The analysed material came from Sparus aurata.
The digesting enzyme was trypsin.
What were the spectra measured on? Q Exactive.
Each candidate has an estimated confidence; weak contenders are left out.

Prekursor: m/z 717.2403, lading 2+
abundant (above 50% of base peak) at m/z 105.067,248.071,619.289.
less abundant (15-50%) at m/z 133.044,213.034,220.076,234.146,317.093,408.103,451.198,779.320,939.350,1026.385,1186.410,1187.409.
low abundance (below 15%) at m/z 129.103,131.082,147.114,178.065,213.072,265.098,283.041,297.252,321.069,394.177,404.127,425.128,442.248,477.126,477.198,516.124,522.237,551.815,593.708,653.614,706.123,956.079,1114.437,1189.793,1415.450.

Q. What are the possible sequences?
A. SC(cam)C(cam)SC(cam)C(cam)PAGC(cam)SK (confident, 99%)

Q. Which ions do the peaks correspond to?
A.
  147.11 y1
  234.15 y2
  394.18 y3
  451.20 y4
  522.24 y5
  619.29 y6
  779.32 y7
  939.35 y8
  1026.39 y9
  1186.41 y10
  593.71 y10²⁺
  248.07 b2
  408.10 b3
  129.10 y1-H2O
  477.13 b4-H2O
  220.08 a2
  321.07 int C(cam)C(cam)
  133.04 imm(C(cam))
  1187.41 y10+i

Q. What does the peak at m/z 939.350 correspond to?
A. At m/z 939.350: y8, corresponding to the last 8 residues (CCPAGCSK), charge 1+.

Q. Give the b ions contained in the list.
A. b2 and b3.